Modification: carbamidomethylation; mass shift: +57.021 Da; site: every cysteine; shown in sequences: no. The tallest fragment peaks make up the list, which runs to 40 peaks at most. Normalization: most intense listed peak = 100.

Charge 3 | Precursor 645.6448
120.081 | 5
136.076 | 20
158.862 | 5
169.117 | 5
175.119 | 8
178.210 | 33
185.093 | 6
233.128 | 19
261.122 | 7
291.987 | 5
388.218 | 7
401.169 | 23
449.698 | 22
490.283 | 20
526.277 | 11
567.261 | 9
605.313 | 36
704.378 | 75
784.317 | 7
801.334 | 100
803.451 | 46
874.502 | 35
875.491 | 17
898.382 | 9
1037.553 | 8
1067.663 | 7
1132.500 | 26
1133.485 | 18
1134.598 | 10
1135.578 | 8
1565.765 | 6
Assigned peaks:
175.119  y1
490.283  y4
605.313  y5
704.378  y6
803.451  y7
1037.553  y9
1134.598  y10
526.277  b5
801.334  b7
401.169  b7^2
898.382  b8
449.698  b8^2
1132.500  b10
784.317  b7-17
136.076  Imm-Y
Peptide call: RPASNCDPYAVVDALMR (99%)
Modified residues: only the fixed ones | Precursor error: -0.7 ppm | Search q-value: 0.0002 | Source protein: Glutamine synthetase (LOC113496121, A0A7E5VRZ6) | Organism: Trichoplusia ni

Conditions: The study covers Spodoptera frugiperda and Trichoplusia ni. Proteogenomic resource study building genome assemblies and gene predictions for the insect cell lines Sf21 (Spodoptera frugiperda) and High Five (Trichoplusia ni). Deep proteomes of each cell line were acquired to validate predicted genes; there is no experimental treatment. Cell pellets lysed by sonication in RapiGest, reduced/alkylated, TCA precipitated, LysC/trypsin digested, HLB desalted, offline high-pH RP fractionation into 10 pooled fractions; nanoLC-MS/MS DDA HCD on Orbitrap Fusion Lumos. Sample conditions: strain: High Five; material: cells; extract: tryptic peptides, high pH reversed-phase prefractionated; method: MaxQuant Andromeda peak list, HCD FTMS. Proteolysis was carried out with trypsin. Processing: isotope clusters collapsed and converted to charge 1; other peaks left as measured.